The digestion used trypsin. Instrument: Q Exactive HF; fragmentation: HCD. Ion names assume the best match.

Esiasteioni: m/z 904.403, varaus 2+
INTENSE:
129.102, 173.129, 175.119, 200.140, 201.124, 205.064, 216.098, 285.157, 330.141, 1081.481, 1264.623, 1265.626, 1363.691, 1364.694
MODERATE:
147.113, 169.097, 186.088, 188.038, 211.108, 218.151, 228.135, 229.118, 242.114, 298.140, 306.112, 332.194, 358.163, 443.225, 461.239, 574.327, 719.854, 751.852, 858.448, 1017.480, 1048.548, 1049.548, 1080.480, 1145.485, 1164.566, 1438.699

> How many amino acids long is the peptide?
Residue count: 16.

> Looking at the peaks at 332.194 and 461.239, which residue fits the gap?
Between the peaks lies a gap of 129.045, matching glutamate (E), for which the residue mass is 129.043.

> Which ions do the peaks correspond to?
y1+	147.113
y2+	218.151
y3+	332.194
y4+	461.239
y5+	574.327
y7+	858.448
y13++	751.852
b2+	205.064
b3+	306.112
y1-H2O+	129.102
y2-H2O+	200.140
y2-NH3+	201.124
y4-H2O+	443.225
y13-CH4SO+	1438.699
y13-CH4SO++	719.854
b3-CH4SO+	242.114
PAE internal	298.140

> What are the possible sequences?
GM(ox)TPAEAEM(ox)HFLENAK (0.99)

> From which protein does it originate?
FERM domain-containing protein (EPB41L3, A0ABI7W948), residues 299 to 314.